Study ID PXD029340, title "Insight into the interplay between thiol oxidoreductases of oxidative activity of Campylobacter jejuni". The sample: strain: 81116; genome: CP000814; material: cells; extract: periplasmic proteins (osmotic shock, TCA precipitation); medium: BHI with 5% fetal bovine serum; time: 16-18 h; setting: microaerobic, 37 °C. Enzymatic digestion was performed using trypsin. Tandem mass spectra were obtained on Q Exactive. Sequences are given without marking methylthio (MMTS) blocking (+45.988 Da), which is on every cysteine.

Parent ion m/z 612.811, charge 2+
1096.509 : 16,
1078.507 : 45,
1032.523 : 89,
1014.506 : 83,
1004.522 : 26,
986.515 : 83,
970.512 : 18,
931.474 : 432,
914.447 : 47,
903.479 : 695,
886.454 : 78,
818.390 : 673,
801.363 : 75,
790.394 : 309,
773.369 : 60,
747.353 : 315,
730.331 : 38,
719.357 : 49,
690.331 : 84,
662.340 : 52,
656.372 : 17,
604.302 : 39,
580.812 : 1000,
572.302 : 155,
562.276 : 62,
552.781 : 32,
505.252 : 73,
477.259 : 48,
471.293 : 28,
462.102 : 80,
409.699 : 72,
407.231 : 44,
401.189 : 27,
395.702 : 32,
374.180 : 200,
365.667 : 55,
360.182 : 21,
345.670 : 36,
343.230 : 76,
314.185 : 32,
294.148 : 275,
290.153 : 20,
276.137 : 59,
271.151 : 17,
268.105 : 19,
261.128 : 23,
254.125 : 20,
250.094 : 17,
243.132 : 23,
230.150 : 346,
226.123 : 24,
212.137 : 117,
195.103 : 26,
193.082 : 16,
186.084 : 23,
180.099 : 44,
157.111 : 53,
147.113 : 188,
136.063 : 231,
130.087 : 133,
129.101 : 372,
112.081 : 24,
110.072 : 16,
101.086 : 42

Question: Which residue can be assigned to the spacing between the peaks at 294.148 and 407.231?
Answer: The observed gap, 113.083, agrees with the residue mass of leucine or isoleucine (L/I), 113.084.

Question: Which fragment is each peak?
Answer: y1-H2O (129.101), y1-NH3 (130.087), y1 (147.113), y2-CH4SO (230.150), b2-NH3 (254.125), b2 (271.151), y2-H2O (276.137), y2 (294.148), b6++ (345.670), b7-NH3++ (365.667), b7++ (374.180), b8-NH3++ (401.189), y3 (407.231), b8++ (409.699), y5-CH4SO (471.293), a4 (477.259), b4 (505.252), b5 (562.276), parent-CH4SO++ (580.812), parent-NH3++ (604.302), y7-CH4SO (656.372), a6 (662.340), b6 (690.331), a7 (719.357), b7-NH3 (730.331), b7 (747.353), a8 (790.394), b8-NH3 (801.363), b8 (818.390), a9 (903.479), b9-NH3 (914.447), b9 (931.474), y10-CH4SO (1004.522), b10-CH4SO (1014.506), b10 (1078.507)

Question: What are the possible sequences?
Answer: RNAYGQGAIM[+15.9949]K
Estimated confidence: near certain, 99%

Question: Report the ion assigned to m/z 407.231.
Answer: You are looking at y3 at m/z 407.231, which corresponds to the last 3 residues (IMK), charge 1+.

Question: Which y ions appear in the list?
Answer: y1, y2 and y3.

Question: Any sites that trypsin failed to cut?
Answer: The sequence shows 1: after R1.

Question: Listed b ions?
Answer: b2, b4, b5, b6, b7, b8, b9 and b10.